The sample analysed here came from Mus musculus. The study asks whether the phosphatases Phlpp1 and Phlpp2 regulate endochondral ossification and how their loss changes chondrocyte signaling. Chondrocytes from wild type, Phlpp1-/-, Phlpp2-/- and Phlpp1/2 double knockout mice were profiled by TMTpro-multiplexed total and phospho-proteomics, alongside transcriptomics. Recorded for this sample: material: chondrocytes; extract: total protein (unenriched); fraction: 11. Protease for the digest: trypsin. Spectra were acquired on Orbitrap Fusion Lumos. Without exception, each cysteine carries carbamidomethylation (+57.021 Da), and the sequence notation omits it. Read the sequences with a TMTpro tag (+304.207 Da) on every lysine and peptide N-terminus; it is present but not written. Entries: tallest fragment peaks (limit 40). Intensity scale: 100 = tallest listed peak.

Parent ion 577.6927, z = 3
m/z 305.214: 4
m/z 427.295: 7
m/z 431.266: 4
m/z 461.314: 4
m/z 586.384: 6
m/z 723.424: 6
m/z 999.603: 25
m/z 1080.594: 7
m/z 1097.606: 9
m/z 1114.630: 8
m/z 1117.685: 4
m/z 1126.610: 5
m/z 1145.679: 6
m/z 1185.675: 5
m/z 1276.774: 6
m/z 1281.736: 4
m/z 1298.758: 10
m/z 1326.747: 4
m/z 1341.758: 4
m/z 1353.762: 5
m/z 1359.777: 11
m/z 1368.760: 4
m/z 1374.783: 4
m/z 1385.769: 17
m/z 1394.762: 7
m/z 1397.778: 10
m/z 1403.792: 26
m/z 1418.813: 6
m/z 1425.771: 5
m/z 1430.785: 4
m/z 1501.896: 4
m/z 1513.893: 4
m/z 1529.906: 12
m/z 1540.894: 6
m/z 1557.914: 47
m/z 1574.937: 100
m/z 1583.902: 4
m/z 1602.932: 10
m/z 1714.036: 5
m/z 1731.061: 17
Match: unassigned
Observed mass: 1730.056 Da